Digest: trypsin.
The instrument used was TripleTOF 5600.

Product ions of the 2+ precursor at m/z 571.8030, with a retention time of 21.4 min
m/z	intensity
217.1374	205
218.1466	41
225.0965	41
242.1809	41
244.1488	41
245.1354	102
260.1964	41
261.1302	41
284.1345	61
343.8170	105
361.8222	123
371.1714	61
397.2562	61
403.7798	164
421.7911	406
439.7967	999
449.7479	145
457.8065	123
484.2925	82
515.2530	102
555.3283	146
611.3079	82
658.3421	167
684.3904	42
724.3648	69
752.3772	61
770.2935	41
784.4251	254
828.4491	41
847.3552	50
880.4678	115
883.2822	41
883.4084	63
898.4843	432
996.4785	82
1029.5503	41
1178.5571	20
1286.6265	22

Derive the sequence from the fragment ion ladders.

At charge 2+, a precursor m/z of 571.8030 gives a neutral mass of 1141.591 Da.

y-ion ladder, read starting at the C-terminus, from H2O plus a proton (19.018):
y2 260.1964: +241.1786 = possibly K + L/I
y3 397.2562: +137.0598 = H
y4 484.2925: +87.0363 = S
y5 555.3283: +71.0358 = A
y7 784.4251: +229.0968 = possibly Q + T
y8 898.4843: +114.0592 = N
Delta (MH+ - last y): 244.11 = possibly F + P, or L/I + M

Series: b; read from: N-terminus; start: a proton (1.007):
b2 245.1354: +244.1281 = possibly F + P, or L/I + M
b? 883.4084: +638.2730 = an unresolved gap
b? 996.4785: +113.0701 = L/I
Subtracting water and the last b ion from MH+: 128.11 = K

From these steps alone: [gap 244.1281]N[gap 229.0968]ASHLK. Mass does not tell L from I, so L stands for either.

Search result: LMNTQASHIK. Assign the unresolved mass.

- LM: calculated 244.125, observed 244.1281
- TQ: calculated 229.106, observed 229.0968
Total: 1141.591 Da calculated, 1141.591 Da from the precursor.

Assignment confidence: secure, 99%
Fragment annotation: 898.4843 = y8, 784.4251 = y7, 217.1374 = a2, 555.3283 = y5, 449.7479 = y8^2+, 880.4678 = y8-H2O, 245.1354 = b2, 515.2530 = y9^2+, 484.2925 = y4, 996.4785 = b9, 883.4084 = b8, 397.2562 = y3, 260.1964 = y2